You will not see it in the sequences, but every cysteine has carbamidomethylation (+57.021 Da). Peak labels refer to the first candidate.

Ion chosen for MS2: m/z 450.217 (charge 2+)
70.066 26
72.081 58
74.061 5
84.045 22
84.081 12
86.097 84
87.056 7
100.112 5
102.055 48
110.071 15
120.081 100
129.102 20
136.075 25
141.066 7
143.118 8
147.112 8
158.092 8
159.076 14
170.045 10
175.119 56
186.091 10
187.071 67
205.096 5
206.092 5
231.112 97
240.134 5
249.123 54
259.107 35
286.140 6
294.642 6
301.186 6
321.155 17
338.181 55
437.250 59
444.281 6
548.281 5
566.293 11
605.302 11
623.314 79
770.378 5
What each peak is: 175.119 y1, 338.181 y2, 437.250 y3, 566.293 y4, 623.314 y5, 770.378 y6, 158.092 y1-NH3, 321.155 y2-NH3, 548.281 y4-H2O, 605.302 y5-H2O, 259.107 b2-H2O, 102.055 a1, 249.123 a2, 159.076 int. GE-CO, 187.071 int. GE, 205.096 int. FG, 286.140 int. GEV, 72.081 immonium V, 84.045 immonium E-H2O, 120.081 immonium F, 136.075 immonium Y
Possible sequences: {"EFGEVYR": "secure"}
Modifications: none | Calculated mass: 898.4185 Da | Intensity explained: 68% | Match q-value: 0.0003 | Protein: Glycosyl transferase group 1 (Cthe_3114, A3DK30) | Residues: 238-244 | Observed mass: 898.419 Da | Residues the ladder does not order: none

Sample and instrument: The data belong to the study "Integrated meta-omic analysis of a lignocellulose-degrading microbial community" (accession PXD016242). Recorded for this sample: organism: SEM1b microbial consortium (Ruminiclostridium thermocellum, Coprothermobacter proteolyticus, Methanothermobacter thermautotrophicus and others); material: cells from culture; medium: spruce cellulose medium; time: 13 h. The protease used was trypsin. Instrument = Q Exactive; fragmentation = HCD.